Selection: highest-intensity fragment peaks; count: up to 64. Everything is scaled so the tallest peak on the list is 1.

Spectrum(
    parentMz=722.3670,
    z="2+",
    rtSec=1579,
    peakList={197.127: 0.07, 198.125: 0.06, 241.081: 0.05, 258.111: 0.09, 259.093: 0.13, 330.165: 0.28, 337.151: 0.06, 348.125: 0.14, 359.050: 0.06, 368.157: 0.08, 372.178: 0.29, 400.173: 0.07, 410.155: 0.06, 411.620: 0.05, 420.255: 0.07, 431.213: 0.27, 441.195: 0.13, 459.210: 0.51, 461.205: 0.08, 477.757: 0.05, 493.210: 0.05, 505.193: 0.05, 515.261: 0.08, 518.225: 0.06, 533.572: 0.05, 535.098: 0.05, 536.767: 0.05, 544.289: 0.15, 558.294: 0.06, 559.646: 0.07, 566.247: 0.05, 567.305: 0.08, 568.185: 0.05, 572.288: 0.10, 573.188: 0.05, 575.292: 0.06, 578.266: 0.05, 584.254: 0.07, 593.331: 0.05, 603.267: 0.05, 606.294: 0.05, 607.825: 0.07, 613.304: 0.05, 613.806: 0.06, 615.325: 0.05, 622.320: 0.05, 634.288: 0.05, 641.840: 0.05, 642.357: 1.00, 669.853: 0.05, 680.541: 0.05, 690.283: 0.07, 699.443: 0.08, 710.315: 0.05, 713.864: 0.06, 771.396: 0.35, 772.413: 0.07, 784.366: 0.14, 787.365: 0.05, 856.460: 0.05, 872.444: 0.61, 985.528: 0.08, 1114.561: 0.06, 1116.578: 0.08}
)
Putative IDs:
1. SIEEITEPQLER - 99%
Formula: C61H102N16O24 | Calculated monoisotopic mass: 1442.7253 Da | Explained intensity: 60% | Cleavages seen: 6 of 11 | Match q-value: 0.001 | Protein match: NADPH-dependent aldehyde reductase 1, chloroplastic-like (LOC101505375, A0A1S2YP40) | Precursor neutral mass: 1442.719 Da | Specificity: one end was not made by the enzyme | Order not shown by the fragments: S1-I2, P8-R12
Labelled peaks: EE-H2O internal (241.081); EE internal (259.093); b3 (330.165); IEE internal (372.178); a4 (431.213); b4-H2O (441.195); b4 (459.210); b5 (572.288); y10-H2O++ (613.304); y10-NH3++ (613.806); y10++ (622.320); y5 (642.357); y11-H2O++ (669.853); p-NH3++ (713.864); y6 (771.396); b7-H2O (784.366); y7 (872.444); y8 (985.528); y9 (1114.561)

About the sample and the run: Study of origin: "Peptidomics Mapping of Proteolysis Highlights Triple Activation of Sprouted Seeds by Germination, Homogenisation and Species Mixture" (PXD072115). MS instrument: timsTOF Pro.